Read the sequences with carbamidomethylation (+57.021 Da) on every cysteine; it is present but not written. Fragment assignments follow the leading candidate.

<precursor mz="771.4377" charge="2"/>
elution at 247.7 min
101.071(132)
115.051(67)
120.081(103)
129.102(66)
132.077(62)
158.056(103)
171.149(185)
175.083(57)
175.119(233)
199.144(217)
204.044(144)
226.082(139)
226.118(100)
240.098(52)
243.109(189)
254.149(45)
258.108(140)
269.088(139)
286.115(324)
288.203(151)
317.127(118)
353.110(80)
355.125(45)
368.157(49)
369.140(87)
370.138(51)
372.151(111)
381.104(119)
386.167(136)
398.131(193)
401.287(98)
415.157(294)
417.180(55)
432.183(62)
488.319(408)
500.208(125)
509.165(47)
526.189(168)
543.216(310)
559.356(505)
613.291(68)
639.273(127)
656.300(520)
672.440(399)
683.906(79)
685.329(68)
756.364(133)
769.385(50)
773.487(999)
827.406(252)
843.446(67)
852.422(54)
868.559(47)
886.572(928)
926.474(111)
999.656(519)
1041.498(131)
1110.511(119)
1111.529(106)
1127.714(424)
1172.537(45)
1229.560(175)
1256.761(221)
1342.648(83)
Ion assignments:
mz,ion
175.119,y1
288.203,y2
401.287,y3
488.319,y4
559.356,y5
672.440,y6
773.487,y7
886.572,y8
999.656,y9
1127.714,y10
1256.761,y11
158.056,b1
286.115,b2
415.157,b3
543.216,b4
656.300,b5
769.385,b6
868.559,y8-H2O
683.906,y12-H2O++
269.088,b2-NH3
398.131,b3-NH3
526.189,b4-NH3
639.273,b5-NH3
852.422,b7-H2O
240.098,int(QE-H2O)
258.108,int(QE)
368.157,int(QEQ-H2O)
386.167,int(QEQ)
101.071,Imm-Q
First choice: (carb)-NQEQLLTLASILR (99%)
Modifications: carbamylation on the N-terminus; Elemental formula: C66H116N20O22; Theoretical neutral mass: 1540.8573 Da; Intensity explained: 68%; Bond coverage: 12 of 12; Protein match: Heme-binding protein 2 (HEBP2, Q9Y5Z4); Position in protein: 151-163; Species: Homo sapiens; Neutral mass: 1540.861 Da

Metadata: Sample organism: Homo sapiens. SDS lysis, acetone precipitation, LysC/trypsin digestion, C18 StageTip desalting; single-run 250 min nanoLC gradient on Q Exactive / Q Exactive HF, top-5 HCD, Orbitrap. Recorded for this sample: material: cell line; strain: SNU119. Proteolysis was carried out with trypsin. Precursors were fragmented using HCD.